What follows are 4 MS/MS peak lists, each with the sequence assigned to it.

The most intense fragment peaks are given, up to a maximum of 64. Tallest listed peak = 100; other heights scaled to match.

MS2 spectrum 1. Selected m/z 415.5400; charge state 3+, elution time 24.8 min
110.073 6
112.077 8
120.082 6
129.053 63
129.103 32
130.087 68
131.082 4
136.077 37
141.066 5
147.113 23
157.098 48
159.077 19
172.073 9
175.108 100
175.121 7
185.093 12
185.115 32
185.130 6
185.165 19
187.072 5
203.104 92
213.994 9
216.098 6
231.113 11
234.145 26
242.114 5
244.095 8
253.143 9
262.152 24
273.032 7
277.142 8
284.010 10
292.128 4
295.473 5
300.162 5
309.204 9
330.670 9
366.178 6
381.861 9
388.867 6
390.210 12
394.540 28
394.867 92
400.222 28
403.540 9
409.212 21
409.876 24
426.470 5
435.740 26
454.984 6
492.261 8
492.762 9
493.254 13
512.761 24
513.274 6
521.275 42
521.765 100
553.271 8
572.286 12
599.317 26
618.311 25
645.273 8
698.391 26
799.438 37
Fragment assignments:
147.11 y1
234.15 y2
599.32 y5
300.16 y5(2+)
698.39 y6
799.44 y7
400.22 y7(2+)
435.74 y8(2+)
493.25 y9(2+)
521.77 y10(2+)
572.29 y11(2+)
381.86 y11(3+)
203.10 b2
129.10 y1-H2O
130.09 y1-NH3
512.76 y10-H2O(2+)
185.09 b2-H2O
242.11 b3-H2O
175.11 a2
131.08 internal TG-CO
141.07 internal TG-H2O
159.08 internal TG
187.07 internal N[+0.9840]A
244.10 internal GN[+0.9840]A
366.18 internal DHL
110.07 Imm-H
Likeliest peptide: TTGN[+0.9840]ATVDHLSK (0.90)
Mods: deamidation on N4; Molecular formula: C51H85N15O21; Mass error: -5.0 ppm

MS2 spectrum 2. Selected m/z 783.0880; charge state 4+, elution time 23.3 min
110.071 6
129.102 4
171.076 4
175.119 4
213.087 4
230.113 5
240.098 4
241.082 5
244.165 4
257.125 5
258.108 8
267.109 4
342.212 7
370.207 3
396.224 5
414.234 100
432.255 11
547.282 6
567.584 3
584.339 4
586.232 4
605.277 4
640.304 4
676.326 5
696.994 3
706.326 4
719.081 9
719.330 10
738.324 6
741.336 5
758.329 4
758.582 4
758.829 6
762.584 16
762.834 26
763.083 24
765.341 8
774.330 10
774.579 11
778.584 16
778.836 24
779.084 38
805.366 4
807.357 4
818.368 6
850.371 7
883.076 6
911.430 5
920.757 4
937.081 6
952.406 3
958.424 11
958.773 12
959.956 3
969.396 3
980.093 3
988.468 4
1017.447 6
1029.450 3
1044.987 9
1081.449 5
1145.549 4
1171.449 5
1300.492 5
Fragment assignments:
175.12 y1
432.26 y3
547.28 y4
676.33 y5
805.37 y6
1081.45 y8
605.28 y9(2+)
738.32 y11(2+)
850.37 y13(2+)
258.11 b2
1017.45 y8-CH4SO
1145.55 y9-CH4SO
706.33 y11-CH4SO(2+)
818.37 y13-CH4SO(2+)
240.10 b2-H2O
241.08 b2-NH3
969.40 b8-NH3
1171.45 b10-NH3
586.23 b10-NH3(2+)
1300.49 b11-NH3
230.11 a2
778.58 p-H2O(4+)
778.84 p-NH3(4+)
110.07 Imm-H
779.08 p-NH3(4+) M+1
Likeliest peptide: QEEEREQGSDEISHHEKM[+15.9949]EEEDKER (0.90)
Mods: oxidation on M18; Molecular formula: C123H193N39O55S; Mass error: +0.1 ppm

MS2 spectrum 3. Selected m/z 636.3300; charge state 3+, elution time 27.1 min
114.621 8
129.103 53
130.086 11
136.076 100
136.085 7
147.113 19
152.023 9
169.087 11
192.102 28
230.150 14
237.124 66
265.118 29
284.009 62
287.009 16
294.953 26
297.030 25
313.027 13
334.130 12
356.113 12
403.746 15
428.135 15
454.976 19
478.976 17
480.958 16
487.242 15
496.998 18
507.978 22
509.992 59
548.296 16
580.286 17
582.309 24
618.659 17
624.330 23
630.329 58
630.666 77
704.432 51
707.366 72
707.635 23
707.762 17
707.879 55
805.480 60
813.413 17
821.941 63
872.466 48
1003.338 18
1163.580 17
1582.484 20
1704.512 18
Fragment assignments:
147.11 y1
704.43 y6
805.48 y7
1163.58 y10
707.37 y12(2+)
821.94 y14(2+)
548.30 y14(3+)
872.47 y15(2+)
265.12 b2
487.24 b8(2+)
129.10 y1-H2O
130.09 y1-NH3
237.12 a2
630.33 p-H2O(3+)
630.67 p-NH3(3+)
230.15 internal TK
136.08 Imm-Y
Likeliest peptide: YTTKHLNDETTSKQIK (0.90)
Mods: none; Molecular formula: C82H135N23O29; Mass error: -6.0 ppm

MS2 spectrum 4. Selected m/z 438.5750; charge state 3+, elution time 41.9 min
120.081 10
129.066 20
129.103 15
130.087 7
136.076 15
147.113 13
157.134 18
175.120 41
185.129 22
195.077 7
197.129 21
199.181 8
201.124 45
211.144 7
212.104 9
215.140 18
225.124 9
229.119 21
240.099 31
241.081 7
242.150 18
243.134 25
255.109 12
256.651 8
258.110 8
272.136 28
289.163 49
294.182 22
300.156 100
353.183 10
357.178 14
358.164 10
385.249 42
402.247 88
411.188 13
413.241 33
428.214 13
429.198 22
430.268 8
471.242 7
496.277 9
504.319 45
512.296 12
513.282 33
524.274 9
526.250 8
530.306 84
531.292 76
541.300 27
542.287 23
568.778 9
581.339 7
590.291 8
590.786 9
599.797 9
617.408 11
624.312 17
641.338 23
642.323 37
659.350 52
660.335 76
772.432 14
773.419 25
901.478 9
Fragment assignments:
175.12 y1
289.16 y2
402.25 y3
530.31 y4
659.35 y5
772.43 y6
901.48 y7
185.13 b2
300.16 b3
413.24 b4
542.29 b5
272.14 y2-NH3
512.30 y4-H2O
513.28 y4-NH3
641.34 y5-H2O
642.32 y5-NH3
524.27 b5-H2O
157.13 a2
385.25 a4
201.12 internal DI-CO
215.14 internal IQ[+0.9840]-CO
229.12 internal DI
240.10 internal EQ-H2O
242.15 internal QL
243.13 internal IQ[+0.9840]
258.11 internal EQ
358.16 internal DIQ[+0.9840]
429.20 internal ADIQ[+0.9840]
Likeliest peptide: LADIQ[+0.9840]IEQLNR (0.95)
Mods: deamidation on Q5; Molecular formula: C56H96N16O20; Mass error: +3.4 ppm

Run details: The biological source of the sample is Homo sapiens. Enzymatic digestion was performed using trypsin. For these spectra the fragmentation method was HCD.